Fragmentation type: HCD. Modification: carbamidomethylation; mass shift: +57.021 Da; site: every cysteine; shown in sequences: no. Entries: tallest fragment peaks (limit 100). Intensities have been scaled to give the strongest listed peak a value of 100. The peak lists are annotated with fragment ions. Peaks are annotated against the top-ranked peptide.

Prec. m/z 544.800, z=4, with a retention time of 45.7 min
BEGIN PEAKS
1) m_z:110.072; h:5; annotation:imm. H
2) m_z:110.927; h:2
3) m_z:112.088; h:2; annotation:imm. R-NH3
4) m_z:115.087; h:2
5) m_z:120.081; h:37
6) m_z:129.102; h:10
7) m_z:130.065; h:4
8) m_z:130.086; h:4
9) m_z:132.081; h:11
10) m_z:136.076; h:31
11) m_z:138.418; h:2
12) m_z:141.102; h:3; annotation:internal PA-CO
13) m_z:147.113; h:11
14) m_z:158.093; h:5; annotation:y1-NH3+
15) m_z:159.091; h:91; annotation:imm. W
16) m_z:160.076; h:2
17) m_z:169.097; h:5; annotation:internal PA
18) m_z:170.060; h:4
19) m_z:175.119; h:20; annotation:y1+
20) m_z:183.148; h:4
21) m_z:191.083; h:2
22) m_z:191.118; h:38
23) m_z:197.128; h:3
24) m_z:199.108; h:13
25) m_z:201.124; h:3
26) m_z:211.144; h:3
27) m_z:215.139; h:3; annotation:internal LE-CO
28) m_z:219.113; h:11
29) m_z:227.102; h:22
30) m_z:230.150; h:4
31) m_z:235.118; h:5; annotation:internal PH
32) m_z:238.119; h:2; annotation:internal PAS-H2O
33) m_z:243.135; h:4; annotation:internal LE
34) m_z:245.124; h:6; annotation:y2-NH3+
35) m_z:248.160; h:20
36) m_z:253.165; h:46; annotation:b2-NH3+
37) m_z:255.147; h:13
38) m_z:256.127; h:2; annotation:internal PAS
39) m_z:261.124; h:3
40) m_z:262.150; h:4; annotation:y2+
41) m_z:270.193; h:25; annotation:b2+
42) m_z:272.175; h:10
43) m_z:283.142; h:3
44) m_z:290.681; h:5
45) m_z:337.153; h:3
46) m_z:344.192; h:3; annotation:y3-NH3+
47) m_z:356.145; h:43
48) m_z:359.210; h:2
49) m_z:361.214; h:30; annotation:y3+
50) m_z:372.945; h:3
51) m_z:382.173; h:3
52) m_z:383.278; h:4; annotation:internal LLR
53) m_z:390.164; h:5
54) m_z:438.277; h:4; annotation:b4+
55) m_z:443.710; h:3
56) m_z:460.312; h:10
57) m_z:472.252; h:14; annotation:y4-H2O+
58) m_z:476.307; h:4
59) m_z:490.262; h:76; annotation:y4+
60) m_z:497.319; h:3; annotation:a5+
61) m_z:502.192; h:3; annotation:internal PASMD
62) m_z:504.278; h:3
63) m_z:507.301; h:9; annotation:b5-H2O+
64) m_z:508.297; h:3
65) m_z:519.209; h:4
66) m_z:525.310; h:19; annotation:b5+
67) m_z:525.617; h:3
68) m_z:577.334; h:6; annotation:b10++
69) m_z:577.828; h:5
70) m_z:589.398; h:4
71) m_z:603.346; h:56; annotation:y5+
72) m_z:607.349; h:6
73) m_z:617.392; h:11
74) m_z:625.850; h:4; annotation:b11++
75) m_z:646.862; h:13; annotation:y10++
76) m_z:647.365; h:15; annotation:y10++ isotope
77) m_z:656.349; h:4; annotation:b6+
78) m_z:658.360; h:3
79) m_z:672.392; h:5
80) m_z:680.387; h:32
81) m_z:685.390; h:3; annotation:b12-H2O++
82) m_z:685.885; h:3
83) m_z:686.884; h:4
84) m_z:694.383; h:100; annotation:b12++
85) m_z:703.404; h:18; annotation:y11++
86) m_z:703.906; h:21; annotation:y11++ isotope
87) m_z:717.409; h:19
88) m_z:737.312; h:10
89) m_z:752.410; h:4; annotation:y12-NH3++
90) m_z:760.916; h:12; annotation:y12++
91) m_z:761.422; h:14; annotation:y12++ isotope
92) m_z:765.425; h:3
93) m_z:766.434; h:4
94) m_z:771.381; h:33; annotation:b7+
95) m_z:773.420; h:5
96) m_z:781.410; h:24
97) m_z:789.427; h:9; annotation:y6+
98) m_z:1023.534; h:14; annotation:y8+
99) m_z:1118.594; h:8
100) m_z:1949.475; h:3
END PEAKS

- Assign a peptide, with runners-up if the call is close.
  {"LRPASMDLLRPHWLEVSR": 0.99}

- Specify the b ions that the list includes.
  b2, b4, b5, b6, b7, b10, b11 and b12.